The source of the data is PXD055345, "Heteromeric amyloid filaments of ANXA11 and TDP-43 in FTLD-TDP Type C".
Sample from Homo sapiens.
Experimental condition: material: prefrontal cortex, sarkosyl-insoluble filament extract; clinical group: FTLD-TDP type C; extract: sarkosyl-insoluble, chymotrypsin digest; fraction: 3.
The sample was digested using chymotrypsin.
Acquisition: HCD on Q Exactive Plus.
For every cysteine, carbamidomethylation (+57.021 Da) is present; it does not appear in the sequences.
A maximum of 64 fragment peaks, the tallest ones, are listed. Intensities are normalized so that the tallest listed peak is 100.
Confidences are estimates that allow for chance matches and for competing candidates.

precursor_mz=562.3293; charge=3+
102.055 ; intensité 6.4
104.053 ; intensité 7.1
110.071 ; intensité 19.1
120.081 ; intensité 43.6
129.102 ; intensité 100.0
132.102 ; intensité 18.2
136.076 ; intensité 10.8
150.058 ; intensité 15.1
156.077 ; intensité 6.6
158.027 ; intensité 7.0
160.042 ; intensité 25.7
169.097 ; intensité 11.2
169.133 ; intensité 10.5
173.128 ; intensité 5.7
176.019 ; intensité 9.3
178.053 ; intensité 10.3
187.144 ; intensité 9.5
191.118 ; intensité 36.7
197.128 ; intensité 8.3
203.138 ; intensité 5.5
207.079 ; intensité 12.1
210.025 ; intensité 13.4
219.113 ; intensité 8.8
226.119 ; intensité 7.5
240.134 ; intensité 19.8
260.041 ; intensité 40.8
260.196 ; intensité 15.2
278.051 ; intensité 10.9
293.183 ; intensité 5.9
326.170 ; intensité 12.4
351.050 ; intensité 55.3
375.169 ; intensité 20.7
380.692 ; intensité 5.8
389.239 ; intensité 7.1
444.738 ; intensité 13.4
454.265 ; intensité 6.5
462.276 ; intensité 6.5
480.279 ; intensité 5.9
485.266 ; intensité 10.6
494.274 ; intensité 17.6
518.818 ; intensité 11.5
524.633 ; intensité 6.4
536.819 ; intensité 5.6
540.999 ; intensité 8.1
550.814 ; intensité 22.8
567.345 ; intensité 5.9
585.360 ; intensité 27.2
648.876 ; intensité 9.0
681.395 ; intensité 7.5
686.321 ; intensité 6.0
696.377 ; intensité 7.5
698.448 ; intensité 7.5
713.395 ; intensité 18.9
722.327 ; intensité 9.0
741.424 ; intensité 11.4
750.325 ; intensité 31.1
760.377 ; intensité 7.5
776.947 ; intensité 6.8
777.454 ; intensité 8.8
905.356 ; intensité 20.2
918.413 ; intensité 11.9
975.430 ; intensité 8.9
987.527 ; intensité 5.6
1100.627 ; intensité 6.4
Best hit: KRM[Oxidation]NVDKVIPVEKL
ID confidence: 99%
Calculated mass: 1683.9706 Da
Mass error: -2.7 ppm
Bond coverage: 7 of 13
Taxon: Homo sapiens
Neutral mass: 1683.966 Da
Stretches of unproven order: K1-D6, P10-V11
Peak labels: immonium E at 102.055, immonium M at 104.053, y1 at 132.102, y2 at 260.196, y5++ at 293.183, PVE internal at 326.170, b6++ at 380.692, y3 at 389.239, b7++ at 444.738, PVEK internal at 454.265, b8-H2O++ at 485.266, b8++ at 494.274, precursor-CH4SO+++ at 540.999, b9++ at 550.814, y5-H2O at 567.345, y5 at 585.360, b11++ at 648.876, b6-CH4SO at 696.377, y6 at 698.448, b12++ at 713.395, b6 at 760.377, b9 at 1100.627